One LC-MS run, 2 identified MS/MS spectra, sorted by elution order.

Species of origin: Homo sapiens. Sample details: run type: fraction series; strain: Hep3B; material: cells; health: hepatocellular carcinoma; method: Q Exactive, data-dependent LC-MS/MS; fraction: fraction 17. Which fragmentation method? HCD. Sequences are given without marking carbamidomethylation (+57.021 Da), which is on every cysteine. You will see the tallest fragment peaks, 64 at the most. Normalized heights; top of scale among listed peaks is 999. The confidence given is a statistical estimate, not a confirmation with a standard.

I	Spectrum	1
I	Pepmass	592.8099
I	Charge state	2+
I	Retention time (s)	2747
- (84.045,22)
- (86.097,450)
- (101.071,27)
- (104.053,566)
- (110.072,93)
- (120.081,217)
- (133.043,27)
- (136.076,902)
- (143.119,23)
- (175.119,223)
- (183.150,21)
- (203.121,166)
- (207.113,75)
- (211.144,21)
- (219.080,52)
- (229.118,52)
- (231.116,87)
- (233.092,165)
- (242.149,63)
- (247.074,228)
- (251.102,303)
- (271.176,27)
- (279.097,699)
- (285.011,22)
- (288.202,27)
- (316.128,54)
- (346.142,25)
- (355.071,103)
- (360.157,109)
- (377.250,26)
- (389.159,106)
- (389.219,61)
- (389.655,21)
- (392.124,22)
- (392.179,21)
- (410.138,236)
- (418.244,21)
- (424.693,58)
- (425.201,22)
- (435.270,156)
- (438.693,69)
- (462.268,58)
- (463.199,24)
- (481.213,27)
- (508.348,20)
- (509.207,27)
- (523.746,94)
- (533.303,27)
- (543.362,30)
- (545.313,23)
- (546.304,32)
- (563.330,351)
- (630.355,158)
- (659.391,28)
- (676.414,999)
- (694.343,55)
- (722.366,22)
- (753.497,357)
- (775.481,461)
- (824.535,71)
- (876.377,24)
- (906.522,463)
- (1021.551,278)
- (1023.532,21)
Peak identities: 175.12 y1 +R | 288.20 y2 +L | 435.27 y3 +F | 563.33 y4 +Q | 676.41 y5 +L | 775.48 y6 +V | 906.52 y7 +M | 1021.55 y8 +D | 279.10 b2 +YD | 410.14 b3 +M | 509.21 b4 +V | 271.18 y2-NH3 | 418.24 y3-NH3 | 546.30 y4-NH3 | 659.39 y5-NH3 | 392.12 b3-H2O | 251.10 a2 | 481.21 a4 | 203.12 internal MV-CO | 219.08 internal DM-CO | 231.12 internal MV | 242.15 internal LQ | 247.07 internal DM | 346.14 internal DMV | 389.22 internal LQF | 84.05 imm Q-NH3 | 86.10 imm L/I | 101.07 imm Q | 104.05 imm M | 120.08 imm F | 136.08 imm Y
Proposed sequence: YDMVLQFLR 99%
Calculated mass: 1183.6060 Da

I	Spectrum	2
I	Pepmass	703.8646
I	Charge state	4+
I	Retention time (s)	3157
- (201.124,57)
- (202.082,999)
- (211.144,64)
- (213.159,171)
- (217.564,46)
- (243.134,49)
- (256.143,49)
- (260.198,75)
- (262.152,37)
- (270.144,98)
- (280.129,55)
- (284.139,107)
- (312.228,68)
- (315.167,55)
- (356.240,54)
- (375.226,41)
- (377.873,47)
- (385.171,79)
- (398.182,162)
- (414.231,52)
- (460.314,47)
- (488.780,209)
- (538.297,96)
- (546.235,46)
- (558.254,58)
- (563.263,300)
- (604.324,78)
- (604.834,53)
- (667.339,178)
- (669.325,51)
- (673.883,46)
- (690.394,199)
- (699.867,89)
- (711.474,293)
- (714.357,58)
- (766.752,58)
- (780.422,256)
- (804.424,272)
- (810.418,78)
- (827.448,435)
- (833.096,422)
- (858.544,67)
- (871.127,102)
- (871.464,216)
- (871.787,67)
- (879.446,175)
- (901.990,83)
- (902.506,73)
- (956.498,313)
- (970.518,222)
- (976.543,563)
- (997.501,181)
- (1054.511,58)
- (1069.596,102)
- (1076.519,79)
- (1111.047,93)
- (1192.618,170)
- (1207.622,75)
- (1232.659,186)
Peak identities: 260.20 y2 +LK | 460.31 y4 +SI | 690.39 y6 +TE | 827.45 y7 +H | 414.23 y7²⁺ | 956.50 y8 +E | 1069.60 y9 +L | 1232.66 y10 +Y | 901.99 y15²⁺ | 970.52 y16²⁺ +H | 833.10 y21³⁺ | 202.08 b2 +SN | 315.17 b3 +I | 385.17 b4-NH3
Proposed sequence: SNISNDQLHALLCIYLEHTESILK with an M+1 precursor 90%
Calculated mass: 2810.4273 Da